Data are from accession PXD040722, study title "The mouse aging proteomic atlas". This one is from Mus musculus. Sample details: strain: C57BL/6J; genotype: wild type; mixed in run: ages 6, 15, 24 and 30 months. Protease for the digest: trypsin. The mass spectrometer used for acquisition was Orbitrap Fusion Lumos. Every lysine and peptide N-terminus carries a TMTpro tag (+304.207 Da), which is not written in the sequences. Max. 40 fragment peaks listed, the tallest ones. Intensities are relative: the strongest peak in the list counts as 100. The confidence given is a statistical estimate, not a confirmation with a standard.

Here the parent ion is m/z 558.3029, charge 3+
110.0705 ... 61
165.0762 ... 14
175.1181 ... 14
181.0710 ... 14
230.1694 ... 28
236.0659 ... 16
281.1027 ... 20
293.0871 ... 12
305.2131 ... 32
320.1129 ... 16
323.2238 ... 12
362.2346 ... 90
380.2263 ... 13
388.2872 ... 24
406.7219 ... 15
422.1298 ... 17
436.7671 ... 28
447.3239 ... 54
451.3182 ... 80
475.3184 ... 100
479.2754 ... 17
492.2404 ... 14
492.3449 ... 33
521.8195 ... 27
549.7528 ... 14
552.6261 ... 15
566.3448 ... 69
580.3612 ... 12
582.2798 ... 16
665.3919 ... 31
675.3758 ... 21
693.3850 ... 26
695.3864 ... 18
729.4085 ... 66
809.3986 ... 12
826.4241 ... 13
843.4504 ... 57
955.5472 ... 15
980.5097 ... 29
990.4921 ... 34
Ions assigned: y1 451.3182 | y2 566.3448 | y3 729.4085 | y4 843.4504 | y5 980.5097 | b1 362.2346 | b2 475.3184 | b3 693.3850 | y4-NH3 826.4241 | b3-H2O 675.3758 | b4-H2O 2+ 406.7219 | a2 447.3239 | a3 665.3919 | precursor-NH3 3+ 552.6261 | immonium H 110.0705 | cleaved tag 305.2131
Likeliest peptide: GIW(diox)HNYDK
Certainty: probable, 90%
Formula: C64[13C]14H115N15[15N]4O21 | Calculated monoisotopic mass: 1671.8866 Da | Precursor mass error: +0.2 ppm | Protein's organism: Mus musculus